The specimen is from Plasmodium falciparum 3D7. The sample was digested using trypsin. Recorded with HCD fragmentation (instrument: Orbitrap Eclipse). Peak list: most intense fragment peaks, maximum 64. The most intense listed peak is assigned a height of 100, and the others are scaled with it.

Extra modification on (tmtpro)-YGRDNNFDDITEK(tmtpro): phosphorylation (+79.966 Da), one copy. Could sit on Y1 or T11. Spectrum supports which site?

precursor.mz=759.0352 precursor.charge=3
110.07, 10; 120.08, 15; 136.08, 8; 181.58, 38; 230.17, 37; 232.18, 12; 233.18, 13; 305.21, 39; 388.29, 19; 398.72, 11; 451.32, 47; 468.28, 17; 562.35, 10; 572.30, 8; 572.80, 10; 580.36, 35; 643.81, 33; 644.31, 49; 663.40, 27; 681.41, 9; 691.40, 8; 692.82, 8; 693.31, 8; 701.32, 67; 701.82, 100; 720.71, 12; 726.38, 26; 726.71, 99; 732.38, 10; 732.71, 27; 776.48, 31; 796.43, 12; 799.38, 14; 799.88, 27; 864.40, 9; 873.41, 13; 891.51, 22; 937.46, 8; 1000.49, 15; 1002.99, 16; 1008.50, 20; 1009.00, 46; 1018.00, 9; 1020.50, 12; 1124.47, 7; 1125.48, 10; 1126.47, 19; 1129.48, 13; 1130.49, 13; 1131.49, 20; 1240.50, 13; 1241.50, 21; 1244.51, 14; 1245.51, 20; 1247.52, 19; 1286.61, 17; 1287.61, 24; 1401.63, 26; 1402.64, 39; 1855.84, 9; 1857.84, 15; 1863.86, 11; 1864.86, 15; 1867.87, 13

The modification must be on T11, not on Y1, to fit b8^2+ at 643.81, b9^2+ at 701.32 and b9 at 1401.63. Modification site T11, peptide (tmtpro)-YGRDNNFDDIT(ph)EK(tmtpro).

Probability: 0.99
Fragment matches:
120.08	immonium F
136.08	immonium Y
305.21	whole tag
398.72	b4^2+
451.32	y1
468.28	b1
562.35	y2-18
580.36	y2
643.81	b8^2+
644.31	b8^2+ isotope
681.41	b3
692.82	b9-17^2+
693.31	b9-17^2+ isotope
701.32	b9^2+
701.82	b9^2+ isotope
726.38	p-98^3+
776.48	y4-98
796.43	b4
799.38	b11-98^2+
799.88	b11-98^2+ isotope
891.51	y5-98
1286.61	b8
1287.61	b8 isotope
1401.63	b9
1402.64	b9 isotope